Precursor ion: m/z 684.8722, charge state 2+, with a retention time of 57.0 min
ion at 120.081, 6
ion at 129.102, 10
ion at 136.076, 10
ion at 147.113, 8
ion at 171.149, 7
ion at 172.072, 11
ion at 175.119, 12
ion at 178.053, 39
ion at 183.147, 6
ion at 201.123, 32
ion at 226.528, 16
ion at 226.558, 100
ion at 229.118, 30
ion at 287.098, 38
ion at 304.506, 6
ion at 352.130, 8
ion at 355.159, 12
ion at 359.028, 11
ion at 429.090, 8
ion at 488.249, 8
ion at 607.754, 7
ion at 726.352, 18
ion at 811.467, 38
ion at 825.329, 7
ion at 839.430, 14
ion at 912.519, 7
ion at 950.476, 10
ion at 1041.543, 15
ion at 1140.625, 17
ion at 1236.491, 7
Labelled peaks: 175.12 = y1+; 201.12 = a2+; 229.12 = b2+; 488.25 = y4+; 811.47 = y7+; 912.52 = y8+; 1041.54 = y9+; 1140.63 = y10+
Proposed peptides:
* EVVETPLLSPER, probability 99%
Modifications: none
Error: +0.1 ppm
Matched intensity: 31%
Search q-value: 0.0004
Stretches of unproven order: E1-V2, P6-L8, S9-E11

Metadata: Derived from Fomitopsis pinicola. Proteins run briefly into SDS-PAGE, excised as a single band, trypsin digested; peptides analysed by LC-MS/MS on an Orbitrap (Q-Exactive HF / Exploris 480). The sample was digested using trypsin. The instrument used was Orbitrap Exploris 480.